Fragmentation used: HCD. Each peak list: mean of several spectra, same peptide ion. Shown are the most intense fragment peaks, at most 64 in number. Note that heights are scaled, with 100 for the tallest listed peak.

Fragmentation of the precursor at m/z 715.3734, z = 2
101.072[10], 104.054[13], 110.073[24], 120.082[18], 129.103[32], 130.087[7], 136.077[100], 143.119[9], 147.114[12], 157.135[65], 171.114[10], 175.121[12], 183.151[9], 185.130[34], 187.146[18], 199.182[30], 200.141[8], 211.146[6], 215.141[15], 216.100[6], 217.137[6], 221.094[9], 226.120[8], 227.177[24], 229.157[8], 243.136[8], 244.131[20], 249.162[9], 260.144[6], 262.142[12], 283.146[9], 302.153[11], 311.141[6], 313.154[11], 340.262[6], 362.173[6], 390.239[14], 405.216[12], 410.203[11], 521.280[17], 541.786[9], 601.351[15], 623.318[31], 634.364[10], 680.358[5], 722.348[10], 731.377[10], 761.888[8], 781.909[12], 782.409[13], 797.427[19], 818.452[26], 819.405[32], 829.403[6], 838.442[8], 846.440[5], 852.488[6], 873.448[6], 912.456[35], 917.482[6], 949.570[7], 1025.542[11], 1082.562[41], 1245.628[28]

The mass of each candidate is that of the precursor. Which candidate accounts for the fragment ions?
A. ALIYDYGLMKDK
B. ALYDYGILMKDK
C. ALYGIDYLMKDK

Answer C: ALYGIDYLMKDK.

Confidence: very high
Peaks accounted for: 104.054 (imm(M)) | 129.103 (y1-H2O) | 130.087 (y1-NH3) | 136.077 (imm(Y)) | 143.119 (internal GI-CO) | 147.114 (y1) | 157.135 (a2) | 171.114 (internal GI) | 185.130 (b2) | 221.094 (internal YG) | 244.131 (y2-H2O) | 260.144 (internal MK) | 262.142 (y2) | 390.239 (y3) | 405.216 (b4) | 521.280 (y4) | 541.786 (y9++) | 623.318 (y10++) | 634.364 (y5) | 797.427 (y6) | 912.456 (y7) | 1025.542 (y8) | 1082.562 (y9) | 1245.628 (y10)